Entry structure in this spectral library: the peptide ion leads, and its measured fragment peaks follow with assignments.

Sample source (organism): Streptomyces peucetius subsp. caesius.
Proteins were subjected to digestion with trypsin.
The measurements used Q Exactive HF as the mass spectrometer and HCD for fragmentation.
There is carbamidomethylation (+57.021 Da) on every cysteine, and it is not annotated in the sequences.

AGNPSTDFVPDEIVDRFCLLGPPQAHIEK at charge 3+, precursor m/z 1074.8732
productMz 228.135 | ab 5
productMz 242.149 | ab 6
productMz 243.109 | ab 24 | assignment b3
productMz 250.120 | ab 7
productMz 251.150 | ab 5 | assignment internal HI
productMz 258.145 | ab 7 | assignment y2-H2O
productMz 268.130 | ab 14 | assignment internal PST-H2O
productMz 286.140 | ab 6 | assignment internal PST
productMz 300.119 | ab 6
productMz 301.523 | ab 6
productMz 318.130 | ab 12
productMz 323.136 | ab 6 | assignment b4-NH3
productMz 340.161 | ab 5 | assignment b4
productMz 342.130 | ab 5 | assignment internal PDE
productMz 346.141 | ab 5 | assignment internal TDF-H2O
productMz 364.152 | ab 9 | assignment internal TDF
productMz 365.148 | ab 6
productMz 379.199 | ab 5
productMz 383.156 | ab 10
productMz 389.240 | ab 5 | assignment y3
productMz 392.158 | ab 5
productMz 401.167 | ab 37 | assignment internal PSTD
productMz 410.166 | ab 8 | assignment b5-NH3
productMz 446.263 | ab 6
productMz 493.205 | ab 7
productMz 511.224 | ab 5 | assignment b6-NH3
productMz 512.214 | ab 5
productMz 520.241 | ab 10
productMz 526.299 | ab 17 | assignment y4
productMz 528.244 | ab 6 | assignment b6
productMz 530.226 | ab 7
productMz 548.234 | ab 22 | assignment internal PSTDF
productMz 557.259 | ab 5
productMz 575.294 | ab 7
productMz 597.335 | ab 11 | assignment y5
productMz 611.286 | ab 5
productMz 619.313 | ab 9
productMz 629.294 | ab 6
productMz 647.304 | ab 13 | assignment internal PSTDFV
productMz 656.326 | ab 6
productMz 657.319 | ab 5
productMz 669.311 | ab 7 | assignment internal PDEIVD
productMz 671.422 | ab 5
productMz 674.333 | ab 8
productMz 701.364 | ab 6
productMz 706.343 | ab 6
productMz 773.305 | ab 5 | assignment b8-NH3
productMz 777.383 | ab 7
productMz 790.341 | ab 8 | assignment b8
productMz 822.446 | ab 6 | assignment y7
productMz 827.383 | ab 5
productMz 833.451 | ab 15 | assignment y14 2+
productMz 856.440 | ab 5
productMz 872.385 | ab 6 | assignment b9-NH3
productMz 889.407 | ab 6 | assignment b9
productMz 909.475 | ab 5
productMz 919.503 | ab 25 | assignment y8
productMz 925.495 | ab 5
productMz 959.479 | ab 7 | assignment y9-NH3
productMz 973.500 | ab 46
productMz 973.984 | ab 8
productMz 976.520 | ab 35 | assignment y9
productMz 988.515 | ab 5 | assignment y17-NH3 2+
productMz 997.525 | ab 6
productMz 1024.506 | ab 6
productMz 1061.564 | ab 10 | assignment y18 2+
productMz 1062.064 | ab 15 | assignment y18 2+ iso1
productMz 1084.541 | ab 13
productMz 1089.591 | ab 7 | assignment y10
productMz 1094.532 | ab 7
productMz 1101.563 | ab 9
productMz 1102.552 | ab 7
productMz 1103.570 | ab 11
productMz 1104.045 | ab 5
productMz 1104.552 | ab 9
productMz 1137.574 | ab 10
productMz 1159.097 | ab 12 | assignment y20-NH3 2+
productMz 1167.609 | ab 100 | assignment y20 2+
productMz 1214.639 | ab 11
productMz 1217.142 | ab 19 | assignment y21 2+
productMz 1217.633 | ab 32
productMz 1236.646 | ab 7
productMz 1290.678 | ab 17 | assignment y22 2+
productMz 1324.673 | ab 5
productMz 1348.196 | ab 11 | assignment y23 2+
productMz 1348.679 | ab 18
productMz 1358.679 | ab 15
productMz 1398.707 | ab 10 | assignment y24 2+
productMz 1399.233 | ab 15
productMz 1399.695 | ab 18
productMz 1415.707 | ab 13
productMz 1424.714 | ab 5
productMz 1433.700 | ab 5 | assignment y25-NH3 2+
productMz 1442.224 | ab 7 | assignment y25 2+
productMz 1442.706 | ab 13 | assignment b14
productMz 1491.229 | ab 8
productMz 1491.757 | ab 9 | assignment y13-H2O
productMz 1665.890 | ab 9 | assignment y14
productMz 1808.900 | ab 6
productMz 2335.158 | ab 5
Certainty: 99%

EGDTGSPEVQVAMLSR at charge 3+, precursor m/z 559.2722
productMz 120.081 | ab 28
productMz 127.087 | ab 10
productMz 129.102 | ab 51
productMz 130.087 | ab 7
productMz 136.076 | ab 30
productMz 141.102 | ab 6
productMz 143.118 | ab 20
productMz 145.097 | ab 29
productMz 147.113 | ab 11
productMz 155.120 | ab 6
productMz 157.134 | ab 7
productMz 158.093 | ab 11 | assignment y1-NH3
productMz 159.078 | ab 7 | assignment a2
productMz 159.093 | ab 14
productMz 169.061 | ab 7 | assignment b2-H2O
productMz 169.098 | ab 9
productMz 171.076 | ab 6
productMz 171.113 | ab 21
productMz 173.092 | ab 21
productMz 173.128 | ab 6
productMz 175.092 | ab 7
productMz 175.119 | ab 41 | assignment y1
productMz 182.128 | ab 7
productMz 183.113 | ab 7
productMz 185.128 | ab 7
productMz 187.107 | ab 19
productMz 187.145 | ab 9
productMz 197.129 | ab 6
productMz 199.072 | ab 7
productMz 199.108 | ab 17
productMz 200.104 | ab 9
productMz 200.140 | ab 9
productMz 201.088 | ab 8
productMz 201.123 | ab 18
productMz 203.086 | ab 7
productMz 215.140 | ab 10
productMz 216.099 | ab 7
productMz 217.082 | ab 9
productMz 217.136 | ab 7
productMz 224.905 | ab 12
productMz 226.081 | ab 6
productMz 226.119 | ab 6
productMz 227.103 | ab 45
productMz 228.134 | ab 19
productMz 229.118 | ab 6
productMz 232.140 | ab 6
productMz 242.187 | ab 8
productMz 245.125 | ab 12 | assignment y2-NH3
productMz 249.161 | ab 13
productMz 262.151 | ab 12 | assignment y2
productMz 270.110 | ab 6
productMz 272.162 | ab 6
productMz 277.156 | ab 6
productMz 288.120 | ab 6
productMz 298.140 | ab 6
productMz 298.176 | ab 6
productMz 303.178 | ab 14
productMz 326.172 | ab 13 | assignment internal PEV
productMz 358.211 | ab 8 | assignment y3-NH3
productMz 367.124 | ab 7
productMz 375.236 | ab 24 | assignment y3
productMz 385.138 | ab 11 | assignment b4-H2O
productMz 393.717 | ab 9 | assignment y7-H2O 2+
productMz 402.245 | ab 7
productMz 424.146 | ab 5
productMz 426.213 | ab 6
productMz 452.269 | ab 10
productMz 454.229 | ab 14 | assignment internal PEVQ
productMz 488.275 | ab 7
productMz 489.240 | ab 10
productMz 502.323 | ab 6
productMz 506.279 | ab 40 | assignment y4
productMz 511.178 | ab 12
productMz 521.239 | ab 6
productMz 529.190 | ab 17 | assignment b6-H2O
productMz 547.199 | ab 12 | assignment b6
productMz 577.313 | ab 100 | assignment y5
productMz 579.310 | ab 9
productMz 616.377 | ab 27
productMz 676.383 | ab 57 | assignment y6
productMz 683.711 | ab 6
productMz 687.417 | ab 6
productMz 715.403 | ab 7
productMz 729.459 | ab 14
productMz 734.378 | ab 6
productMz 737.275 | ab 7
productMz 740.405 | ab 9
productMz 755.287 | ab 12 | assignment b8-H2O
productMz 773.294 | ab 18 | assignment b8
productMz 787.411 | ab 14 | assignment y7-NH3
productMz 804.443 | ab 42 | assignment y7
productMz 805.434 | ab 15
productMz 830.504 | ab 10
productMz 832.450 | ab 11
productMz 844.449 | ab 9
productMz 848.410 | ab 6
productMz 851.418 | ab 10
productMz 903.518 | ab 21 | assignment y8
productMz 904.503 | ab 7
productMz 945.534 | ab 35
Certainty: 99%

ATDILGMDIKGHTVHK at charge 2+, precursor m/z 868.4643
productMz 129.103 | ab 17 | assignment y1-H2O
productMz 130.087 | ab 4 | assignment y1-NH3
productMz 147.113 | ab 8 | assignment y1
productMz 155.082 | ab 17 | assignment b2-H2O
productMz 156.077 | ab 12
productMz 173.092 | ab 10 | assignment b2
productMz 175.119 | ab 9
productMz 185.129 | ab 5
productMz 199.072 | ab 4 | assignment internal TD-H2O
productMz 199.181 | ab 6 | assignment internal IL-CO
productMz 201.124 | ab 28 | assignment internal TV
productMz 217.083 | ab 4 | assignment internal TD
productMz 227.176 | ab 5 | assignment internal IL
productMz 229.119 | ab 10 | assignment internal DI
productMz 237.135 | ab 8 | assignment internal VH
productMz 248.152 | ab 5
productMz 266.161 | ab 28 | assignment y2-H2O
productMz 270.109 | ab 60 | assignment b3-H2O
productMz 284.171 | ab 40 | assignment y2
productMz 288.119 | ab 100 | assignment b3
productMz 303.178 | ab 5
productMz 304.094 | ab 5 | assignment internal GMD
productMz 330.165 | ab 8 | assignment internal TDI
productMz 338.182 | ab 4 | assignment internal HTV
productMz 342.204 | ab 4 | assignment internal DIL
productMz 355.197 | ab 6
productMz 356.183 | ab 8
productMz 373.209 | ab 55 | assignment a4
productMz 383.193 | ab 4 | assignment b4-H2O
productMz 383.241 | ab 8 | assignment y3
productMz 395.203 | ab 4 | assignment internal GHTV
productMz 401.204 | ab 49 | assignment b4
productMz 417.181 | ab 11 | assignment internal LGMD
productMz 443.251 | ab 4 | assignment internal TDIL
productMz 458.225 | ab 6
productMz 468.286 | ab 3
productMz 469.270 | ab 4
productMz 484.290 | ab 10 | assignment y4
productMz 486.296 | ab 10 | assignment a5
productMz 496.276 | ab 4 | assignment b5-H2O
productMz 505.294 | ab 5
productMz 512.283 | ab 3
productMz 514.289 | ab 11 | assignment b5
productMz 523.302 | ab 7
productMz 530.266 | ab 4
productMz 532.265 | ab 4
productMz 550.277 | ab 4
productMz 553.301 | ab 4 | assignment b6-H2O
productMz 571.312 | ab 5 | assignment b6
productMz 602.818 | ab 4 | assignment y11-H2O 2+
productMz 603.333 | ab 4 | assignment y5-H2O
productMz 611.822 | ab 12 | assignment y11 2+
productMz 621.348 | ab 9 | assignment y5
productMz 636.384 | ab 4
productMz 654.394 | ab 4
productMz 660.360 | ab 10 | assignment y6-H2O
productMz 668.363 | ab 13 | assignment y12 2+
productMz 678.369 | ab 30 | assignment y6
productMz 702.351 | ab 4 | assignment b7
productMz 724.904 | ab 5 | assignment y13 2+
productMz 739.359 | ab 4
productMz 751.411 | ab 3
productMz 773.435 | ab 4
productMz 782.417 | ab 5 | assignment y14 2+
productMz 788.453 | ab 5 | assignment y7-H2O
productMz 795.405 | ab 5 | assignment b15 2+
productMz 804.408 | ab 5
productMz 804.921 | ab 4
productMz 806.463 | ab 19 | assignment y7
productMz 817.378 | ab 5 | assignment b8
productMz 837.428 | ab 3
productMz 840.416 | ab 4
productMz 850.457 | ab 3
productMz 859.456 | ab 11 | assignment precursor-H2O 2+
productMz 871.466 | ab 4
productMz 888.471 | ab 4
productMz 901.537 | ab 4 | assignment y8-H2O
productMz 919.548 | ab 21 | assignment y8
productMz 921.451 | ab 5
productMz 939.469 | ab 12
productMz 1016.569 | ab 5 | assignment y9-H2O
productMz 1034.569 | ab 21 | assignment y9
productMz 1048.550 | ab 3
productMz 1052.557 | ab 7
productMz 1058.532 | ab 3
productMz 1076.526 | ab 12
productMz 1083.546 | ab 5
productMz 1094.538 | ab 9
productMz 1115.572 | ab 5 | assignment b11
productMz 1147.604 | ab 4 | assignment y10-H2O
productMz 1165.621 | ab 14 | assignment y10
productMz 1189.612 | ab 6
productMz 1204.625 | ab 13 | assignment y11-H2O
productMz 1207.632 | ab 4
productMz 1222.637 | ab 67 | assignment y11
productMz 1317.708 | ab 6 | assignment y12-H2O
productMz 1335.721 | ab 35 | assignment y12
productMz 1337.704 | ab 5
productMz 1434.738 | ab 8 | assignment b14-H2O
productMz 1452.745 | ab 10 | assignment b14
Certainty: 99%

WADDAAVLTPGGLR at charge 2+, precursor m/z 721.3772
productMz 110.071 | ab 11
productMz 112.087 | ab 7 | assignment immonium R-NH3
productMz 120.081 | ab 24
productMz 129.103 | ab 23
productMz 130.065 | ab 45
productMz 132.081 | ab 14
productMz 136.076 | ab 19
productMz 141.066 | ab 6
productMz 141.102 | ab 6
productMz 143.118 | ab 12 | assignment internal AV-CO
productMz 155.082 | ab 9 | assignment internal PG
productMz 158.096 | ab 31
productMz 159.077 | ab 8 | assignment internal AD-CO
productMz 159.092 | ab 91 | assignment immonium W
productMz 169.097 | ab 10
productMz 169.134 | ab 15
productMz 170.060 | ab 14
productMz 171.113 | ab 10 | assignment internal AV
productMz 171.149 | ab 7
productMz 175.119 | ab 38 | assignment y1
productMz 183.114 | ab 6
productMz 185.108 | ab 10
productMz 185.165 | ab 9 | assignment internal VL-CO
productMz 186.124 | ab 6
productMz 187.071 | ab 12 | assignment internal AD
productMz 187.088 | ab 9
productMz 197.128 | ab 14
productMz 199.144 | ab 6
productMz 199.180 | ab 7
productMz 201.123 | ab 7
productMz 212.102 | ab 6 | assignment internal PGG
productMz 213.083 | ab 6
productMz 213.103 | ab 16
productMz 213.159 | ab 7 | assignment internal VL
productMz 214.086 | ab 8
productMz 217.138 | ab 12
productMz 225.231 | ab 17
productMz 226.118 | ab 12
productMz 228.135 | ab 8 | assignment internal GGL
productMz 230.129 | ab 38 | assignment a2
productMz 240.133 | ab 6
productMz 241.098 | ab 13
productMz 242.150 | ab 6 | assignment internal AAV
productMz 243.109 | ab 7
productMz 258.123 | ab 18 | assignment b2
productMz 274.187 | ab 19
productMz 284.135 | ab 6
productMz 296.197 | ab 7
productMz 297.157 | ab 6
productMz 301.500 | ab 7
productMz 302.098 | ab 25 | assignment internal ADD
productMz 310.115 | ab 7
productMz 313.187 | ab 17
productMz 325.188 | ab 8 | assignment internal PGGL
productMz 327.202 | ab 9
productMz 328.117 | ab 8
productMz 338.113 | ab 9
productMz 355.126 | ab 6
productMz 356.126 | ab 20
productMz 357.178 | ab 6 | assignment internal DAAV
productMz 373.138 | ab 32 | assignment internal ADDA
productMz 398.279 | ab 7
productMz 407.155 | ab 7
productMz 418.683 | ab 7
productMz 426.270 | ab 22
productMz 443.156 | ab 13
productMz 444.175 | ab 14
productMz 471.152 | ab 17
productMz 481.174 | ab 7
productMz 482.274 | ab 24 | assignment y5-NH3
productMz 488.175 | ab 11 | assignment b4
productMz 499.299 | ab 65 | assignment y5
productMz 514.197 | ab 9
productMz 519.279 | ab 12
productMz 530.258 | ab 6
productMz 541.204 | ab 7 | assignment b5-H2O
productMz 542.189 | ab 8
productMz 556.320 | ab 17
productMz 571.333 | ab 6
productMz 583.323 | ab 9 | assignment y6-NH3
productMz 594.256 | ab 7
productMz 600.347 | ab 65 | assignment y6
productMz 630.254 | ab 7 | assignment b6
productMz 695.420 | ab 6 | assignment y7-H2O
productMz 704.363 | ab 6
productMz 713.432 | ab 100 | assignment y7
productMz 715.407 | ab 14
productMz 812.500 | ab 86 | assignment y8
productMz 836.363 | ab 8
productMz 883.536 | ab 80 | assignment y9
productMz 905.480 | ab 6
productMz 918.941 | ab 11
productMz 919.454 | ab 11
productMz 936.469 | ab 7
productMz 954.581 | ab 28 | assignment y10
productMz 1013.567 | ab 7
productMz 1069.594 | ab 23 | assignment y11
productMz 1070.584 | ab 9
productMz 1184.629 | ab 52 | assignment y12
productMz 1255.657 | ab 23 | assignment y13
Certainty: 99%

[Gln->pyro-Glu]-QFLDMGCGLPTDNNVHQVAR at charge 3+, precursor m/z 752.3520
productMz 155.081 | ab 4
productMz 159.092 | ab 12
productMz 169.098 | ab 5
productMz 169.133 | ab 5
productMz 171.077 | ab 6
productMz 171.113 | ab 12 | assignment internal GL
productMz 173.128 | ab 4
productMz 175.120 | ab 30 | assignment y1
productMz 183.113 | ab 9
productMz 183.149 | ab 6 | assignment internal LP-CO
productMz 184.072 | ab 24
productMz 185.092 | ab 4
productMz 190.064 | ab 4 | assignment internal GC-CO
productMz 197.129 | ab 6
productMz 199.108 | ab 9 | assignment internal PT
productMz 201.123 | ab 10 | assignment internal LD-CO
productMz 211.146 | ab 4 | assignment internal LP
productMz 213.088 | ab 5
productMz 218.060 | ab 19 | assignment internal GC
productMz 219.080 | ab 5
productMz 224.876 | ab 9
productMz 226.120 | ab 4
productMz 229.118 | ab 32 | assignment internal LD
productMz 231.113 | ab 10 | assignment a2
productMz 240.135 | ab 5
productMz 244.166 | ab 10
productMz 246.127 | ab 12
productMz 246.157 | ab 16 | assignment y2
productMz 247.078 | ab 4
productMz 259.109 | ab 4 | assignment b2
productMz 274.122 | ab 6
productMz 275.081 | ab 42 | assignment internal GCG
productMz 276.081 | ab 4
productMz 289.162 | ab 4
productMz 301.501 | ab 6
productMz 314.135 | ab 5 | assignment internal PTD
productMz 331.143 | ab 9 | assignment internal CGL
productMz 342.156 | ab 5
productMz 344.194 | ab 12 | assignment a3
productMz 345.226 | ab 17 | assignment y3
productMz 360.170 | ab 19
productMz 372.192 | ab 40 | assignment b3
productMz 388.164 | ab 7 | assignment internal GCGL
productMz 417.177 | ab 4
productMz 428.181 | ab 5 | assignment internal PTDN
productMz 441.213 | ab 31
productMz 456.253 | ab 4 | assignment y4-NH3
productMz 459.226 | ab 12 | assignment a4
productMz 469.252 | ab 8 | assignment y8 2+
productMz 473.285 | ab 28 | assignment y4
productMz 487.219 | ab 100 | assignment b4
productMz 491.209 | ab 6
productMz 526.766 | ab 11 | assignment y9 2+
productMz 535.306 | ab 4
productMz 542.231 | ab 4
productMz 577.289 | ab 17 | assignment y10 2+
productMz 582.279 | ab 6
productMz 582.784 | ab 7
productMz 597.346 | ab 4
productMz 597.839 | ab 4
productMz 608.294 | ab 4
productMz 610.342 | ab 55 | assignment y5
productMz 616.810 | ab 10 | assignment y11-H2O 2+
productMz 617.304 | ab 20 | assignment y11-NH3 2+
productMz 618.258 | ab 7 | assignment b5
productMz 620.325 | ab 4
productMz 625.816 | ab 96 | assignment y11 2+
productMz 629.273 | ab 6
productMz 634.230 | ab 4
productMz 641.289 | ab 5 | assignment internal PTDNNV
productMz 657.276 | ab 5 | assignment b6-H2O
productMz 673.900 | ab 5
productMz 675.286 | ab 13 | assignment b6
productMz 682.360 | ab 6 | assignment y12 2+
productMz 709.415 | ab 13 | assignment y6
productMz 710.873 | ab 6 | assignment y13 2+
productMz 754.426 | ab 49
productMz 770.412 | ab 4
productMz 801.338 | ab 4
productMz 810.889 | ab 5 | assignment y15-NH3 2+
productMz 819.395 | ab 6 | assignment y15 2+
productMz 823.448 | ab 11 | assignment y7
productMz 888.508 | ab 9
productMz 889.505 | ab 10
productMz 937.490 | ab 23 | assignment y8
productMz 959.536 | ab 5
productMz 989.490 | ab 6
productMz 994.510 | ab 6
productMz 1043.518 | ab 4
productMz 1048.541 | ab 11
productMz 1052.532 | ab 16 | assignment y9
productMz 1060.541 | ab 8
productMz 1076.523 | ab 4
productMz 1124.640 | ab 4
productMz 1135.571 | ab 4 | assignment y10-H2O
productMz 1153.578 | ab 17 | assignment y10
productMz 1164.548 | ab 4
productMz 1232.622 | ab 5 | assignment y11-H2O
productMz 1233.591 | ab 8 | assignment y11-NH3
productMz 1250.625 | ab 84 | assignment y11
Certainty: 99%